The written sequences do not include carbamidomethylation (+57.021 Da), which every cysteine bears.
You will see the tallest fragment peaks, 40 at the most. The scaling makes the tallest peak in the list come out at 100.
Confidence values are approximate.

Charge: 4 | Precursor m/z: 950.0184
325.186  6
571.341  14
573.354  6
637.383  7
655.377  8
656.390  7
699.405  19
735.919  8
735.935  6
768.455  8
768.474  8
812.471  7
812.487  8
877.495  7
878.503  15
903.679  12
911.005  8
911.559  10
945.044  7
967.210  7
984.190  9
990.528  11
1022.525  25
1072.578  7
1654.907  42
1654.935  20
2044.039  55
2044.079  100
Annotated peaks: 571.341 (y5), 699.405 (y6 +Q), 812.487 (y7 +L), 911.559 (y8 +V), 2044.079 (y20), 1022.525 (y20²⁺), 655.377 (b7), 768.455 (b8 +L), 1654.907 (b16), 325.186 (b4-H2O)
Proposed peptides:
- SAIAQALLDLFLNVNAVPASSTGEAM[+15.9949]TLAVLQPVLDK - possible, 60%
- none of these - possible, 40%

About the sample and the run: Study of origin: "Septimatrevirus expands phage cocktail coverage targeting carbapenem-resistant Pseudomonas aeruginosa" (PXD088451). Digestion protease: trypsin. Mass spectrometer used: timsTOF HT.